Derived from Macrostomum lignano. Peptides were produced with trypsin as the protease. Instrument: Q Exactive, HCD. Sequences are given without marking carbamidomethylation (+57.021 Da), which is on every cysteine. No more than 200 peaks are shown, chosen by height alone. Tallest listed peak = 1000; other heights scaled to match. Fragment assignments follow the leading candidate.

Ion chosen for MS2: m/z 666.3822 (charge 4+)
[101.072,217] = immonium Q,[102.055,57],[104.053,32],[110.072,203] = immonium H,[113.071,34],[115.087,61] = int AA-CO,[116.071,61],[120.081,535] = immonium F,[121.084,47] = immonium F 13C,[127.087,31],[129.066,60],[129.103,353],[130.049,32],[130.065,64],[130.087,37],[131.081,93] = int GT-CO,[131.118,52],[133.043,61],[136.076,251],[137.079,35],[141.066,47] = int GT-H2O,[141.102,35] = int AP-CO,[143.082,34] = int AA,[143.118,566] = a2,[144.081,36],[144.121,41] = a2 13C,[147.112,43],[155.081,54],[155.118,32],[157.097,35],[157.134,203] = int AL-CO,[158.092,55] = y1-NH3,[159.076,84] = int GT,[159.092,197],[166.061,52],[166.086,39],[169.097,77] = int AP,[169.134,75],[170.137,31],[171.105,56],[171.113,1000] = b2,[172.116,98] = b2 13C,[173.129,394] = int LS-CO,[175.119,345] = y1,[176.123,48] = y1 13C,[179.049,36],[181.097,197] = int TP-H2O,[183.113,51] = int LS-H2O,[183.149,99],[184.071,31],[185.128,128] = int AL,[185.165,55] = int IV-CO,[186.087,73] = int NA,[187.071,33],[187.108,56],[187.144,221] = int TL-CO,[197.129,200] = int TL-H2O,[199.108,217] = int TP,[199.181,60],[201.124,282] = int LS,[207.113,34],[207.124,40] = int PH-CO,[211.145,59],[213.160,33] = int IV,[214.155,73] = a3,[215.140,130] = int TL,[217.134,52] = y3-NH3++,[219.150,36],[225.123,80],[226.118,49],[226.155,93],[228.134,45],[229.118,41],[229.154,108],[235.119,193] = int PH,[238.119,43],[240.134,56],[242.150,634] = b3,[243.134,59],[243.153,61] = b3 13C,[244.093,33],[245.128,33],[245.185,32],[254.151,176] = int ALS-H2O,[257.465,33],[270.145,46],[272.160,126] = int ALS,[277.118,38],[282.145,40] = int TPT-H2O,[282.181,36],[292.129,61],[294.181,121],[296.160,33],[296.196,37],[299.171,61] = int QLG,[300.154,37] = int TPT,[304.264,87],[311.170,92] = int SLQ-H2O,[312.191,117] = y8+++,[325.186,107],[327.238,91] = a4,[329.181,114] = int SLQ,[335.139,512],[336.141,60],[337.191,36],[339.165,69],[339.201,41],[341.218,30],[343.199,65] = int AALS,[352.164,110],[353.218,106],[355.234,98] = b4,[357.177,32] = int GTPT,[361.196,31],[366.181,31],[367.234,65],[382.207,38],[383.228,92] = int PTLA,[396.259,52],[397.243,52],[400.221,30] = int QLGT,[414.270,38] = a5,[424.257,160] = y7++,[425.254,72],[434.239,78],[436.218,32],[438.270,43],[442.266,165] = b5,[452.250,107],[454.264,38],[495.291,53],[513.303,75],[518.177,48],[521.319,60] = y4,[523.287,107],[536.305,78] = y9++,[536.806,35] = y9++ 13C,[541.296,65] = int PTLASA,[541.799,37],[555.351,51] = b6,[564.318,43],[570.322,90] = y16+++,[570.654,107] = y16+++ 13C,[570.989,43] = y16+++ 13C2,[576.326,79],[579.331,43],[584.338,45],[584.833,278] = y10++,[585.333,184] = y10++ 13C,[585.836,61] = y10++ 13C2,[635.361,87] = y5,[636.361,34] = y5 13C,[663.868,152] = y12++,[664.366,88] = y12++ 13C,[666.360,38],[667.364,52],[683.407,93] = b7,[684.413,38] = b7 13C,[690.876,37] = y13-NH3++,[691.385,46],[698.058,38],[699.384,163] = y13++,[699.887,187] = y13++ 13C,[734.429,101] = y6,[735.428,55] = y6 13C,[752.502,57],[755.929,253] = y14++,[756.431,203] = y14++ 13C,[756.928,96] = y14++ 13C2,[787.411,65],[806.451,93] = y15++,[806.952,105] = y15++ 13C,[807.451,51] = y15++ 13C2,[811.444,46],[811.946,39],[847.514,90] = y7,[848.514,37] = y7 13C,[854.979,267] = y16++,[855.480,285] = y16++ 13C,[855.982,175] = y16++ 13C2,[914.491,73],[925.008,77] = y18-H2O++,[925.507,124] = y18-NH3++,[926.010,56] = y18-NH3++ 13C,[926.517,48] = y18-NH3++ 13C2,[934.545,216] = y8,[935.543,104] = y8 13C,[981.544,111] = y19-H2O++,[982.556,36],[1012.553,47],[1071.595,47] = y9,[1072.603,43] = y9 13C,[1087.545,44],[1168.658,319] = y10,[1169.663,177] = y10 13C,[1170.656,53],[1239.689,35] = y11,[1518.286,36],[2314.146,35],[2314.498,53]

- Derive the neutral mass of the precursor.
  2661.500 Da. Working: subtract the proton mass 1.00728 from the m/z, then multiply by 4.

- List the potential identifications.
  VAALSLQLGTPTLASAPHSIVNAFKR
Confidence: 99%

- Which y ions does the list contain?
  y1, y4, y5, y6, y7, y8, y9, y10, y11, y12, y13, y14, y15 and y16.